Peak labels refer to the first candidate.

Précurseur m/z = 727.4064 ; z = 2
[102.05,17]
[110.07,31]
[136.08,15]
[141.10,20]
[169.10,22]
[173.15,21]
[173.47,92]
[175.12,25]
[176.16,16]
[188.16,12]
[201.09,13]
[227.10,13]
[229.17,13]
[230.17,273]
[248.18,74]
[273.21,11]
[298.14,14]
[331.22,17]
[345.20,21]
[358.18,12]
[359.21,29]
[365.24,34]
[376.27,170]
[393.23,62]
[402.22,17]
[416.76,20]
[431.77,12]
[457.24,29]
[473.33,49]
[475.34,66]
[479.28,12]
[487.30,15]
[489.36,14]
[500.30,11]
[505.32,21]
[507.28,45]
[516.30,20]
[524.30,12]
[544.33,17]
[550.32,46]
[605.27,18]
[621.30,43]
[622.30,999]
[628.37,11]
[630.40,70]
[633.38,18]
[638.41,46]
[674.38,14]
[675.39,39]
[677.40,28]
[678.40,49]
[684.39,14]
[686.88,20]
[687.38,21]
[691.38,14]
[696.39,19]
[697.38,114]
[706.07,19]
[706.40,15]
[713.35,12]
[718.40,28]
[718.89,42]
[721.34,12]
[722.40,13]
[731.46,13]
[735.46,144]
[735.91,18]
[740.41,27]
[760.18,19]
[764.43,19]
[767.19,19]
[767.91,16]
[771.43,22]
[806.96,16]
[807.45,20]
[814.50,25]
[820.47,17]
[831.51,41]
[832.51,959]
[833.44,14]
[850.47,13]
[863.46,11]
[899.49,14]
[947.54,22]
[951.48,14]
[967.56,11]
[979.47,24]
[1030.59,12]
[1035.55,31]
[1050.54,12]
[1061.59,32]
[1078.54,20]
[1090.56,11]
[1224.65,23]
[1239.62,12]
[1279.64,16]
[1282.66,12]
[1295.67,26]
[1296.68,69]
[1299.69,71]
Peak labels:
136.08	Imm-Y
230.17	whole tag
358.18	int(PPY)
365.24	a1
376.27	y1
393.23	b1
416.76	y5^2+
457.24	int(PPYV)
475.34	y2
479.28	a2
507.28	b2
605.27	b3-NH3
622.30	b3
638.41	y3
718.40	precursor-H2O^2+
718.89	precursor-NH3^2+
735.46	y4
832.51	y5
947.54	y6
951.48	a6
979.47	b6
1050.54	a7
1061.59	y7
1078.54	b7
First choice: [TMT6plex]-YNDPPYVK[TMT6plex]
Probability: 0.99
Also possible: none
Mods: a TMT 6/10/11-plex tag on the N-terminus and a TMT 6/10/11-plex tag on K8; Formula: C63[13C]8H106N12[15N]2O18; Theoretical neutral mass: 1452.8019 Da; Precursor mass error: -2.5 ppm; Explained intensity: 63%; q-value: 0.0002; From protein: AP complex subunit beta (CTHT_0019150, G0S302); Location: 331-338; Taxon: Chaetomium thermophilum; Observed mass: 1452.798 Da; Order not fixed by the main ion series: none

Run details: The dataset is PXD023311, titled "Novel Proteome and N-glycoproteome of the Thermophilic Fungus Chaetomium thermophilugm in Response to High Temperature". The material is from Thermochaetoides thermophila. Sample conditions: strain: CGMCC 3.17990; material: mycelium; medium: CCM medium; time: 3 days growth; temperature: 30, 50 and 55 °C mixed in one TMT set; fraction: 3. Cleavage enzyme: trypsin. The mass spectrometer used was Q Exactive Plus, with HCD as the fragmentation method.